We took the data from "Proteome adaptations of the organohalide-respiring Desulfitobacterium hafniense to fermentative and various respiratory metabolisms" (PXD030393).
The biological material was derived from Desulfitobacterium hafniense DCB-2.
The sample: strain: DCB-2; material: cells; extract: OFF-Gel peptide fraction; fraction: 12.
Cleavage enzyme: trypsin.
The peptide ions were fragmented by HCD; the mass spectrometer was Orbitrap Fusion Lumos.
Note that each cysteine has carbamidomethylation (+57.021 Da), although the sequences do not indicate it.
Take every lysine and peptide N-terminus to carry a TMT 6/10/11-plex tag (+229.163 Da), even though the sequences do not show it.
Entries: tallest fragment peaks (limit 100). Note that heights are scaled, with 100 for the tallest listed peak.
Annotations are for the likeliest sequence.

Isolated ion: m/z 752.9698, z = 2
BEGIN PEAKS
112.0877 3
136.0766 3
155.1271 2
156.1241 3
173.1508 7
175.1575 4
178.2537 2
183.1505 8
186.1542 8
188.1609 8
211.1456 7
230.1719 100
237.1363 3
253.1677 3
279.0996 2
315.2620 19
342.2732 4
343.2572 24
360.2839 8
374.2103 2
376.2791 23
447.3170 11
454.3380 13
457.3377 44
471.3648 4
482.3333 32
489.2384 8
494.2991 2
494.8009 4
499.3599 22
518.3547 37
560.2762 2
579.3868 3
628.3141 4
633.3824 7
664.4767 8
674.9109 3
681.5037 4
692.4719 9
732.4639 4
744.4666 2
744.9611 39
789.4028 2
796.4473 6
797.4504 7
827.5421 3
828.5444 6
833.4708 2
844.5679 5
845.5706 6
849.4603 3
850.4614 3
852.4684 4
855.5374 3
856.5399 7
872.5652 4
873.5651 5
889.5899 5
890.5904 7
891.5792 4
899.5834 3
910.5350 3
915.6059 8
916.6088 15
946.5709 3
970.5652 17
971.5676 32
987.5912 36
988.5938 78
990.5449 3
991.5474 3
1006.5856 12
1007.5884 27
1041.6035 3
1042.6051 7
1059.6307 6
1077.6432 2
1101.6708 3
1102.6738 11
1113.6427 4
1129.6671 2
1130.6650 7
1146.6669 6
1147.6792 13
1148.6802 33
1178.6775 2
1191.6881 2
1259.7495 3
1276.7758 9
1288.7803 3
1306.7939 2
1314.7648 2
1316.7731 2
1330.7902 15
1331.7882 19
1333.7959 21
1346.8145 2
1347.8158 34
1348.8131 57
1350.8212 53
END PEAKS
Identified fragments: 376.28 y(1) +K | 447.32 y(2) +A | 518.35 y(3) +A | 633.38 y(4) +D | 796.45 y(5) +Y | 1006.59 y(7) +PL | 343.26 b(1) +L | 499.36 b(2) +R | 872.57 b(5) +PLY | 987.59 b(6) +D | 494.30 b(6)²⁺ | 1129.67 b(8) +AA | 482.33 b(2)-NH3 | 579.39 b(3)-NH3 | 692.47 b(4)-NH3 | 855.54 b(5)-NH3 | 970.57 b(6)-NH3 | 1041.60 b(7)-NH3 | 315.26 a(1) | 471.36 a(2) | 844.57 a(5) | 1101.67 a(8) | 744.47 p-NH3²⁺ | 374.21 int(PLY) | 489.24 int(PLYD) | 560.28 int(PLYDA) | 112.09 imm. R-NH3 | 136.08 imm. Y | 230.17 whole tag
Interpretation: LRPLYDAAK
Match probability: 99%
Molecular formula: C64[13C]8H119N15[15N]2O17
Mass error: +4.8 ppm
Share of listed intensity explained: 35%
Bonds covered: 7 of 8
From protein: Aldehyde oxidase and xanthine dehydrogenase molybdopterin binding (Dhaf_3146, B8G1B6)
Location: 593-601
Precursor neutral mass: 1503.925 Da
Stretches of unproven order: P3-L4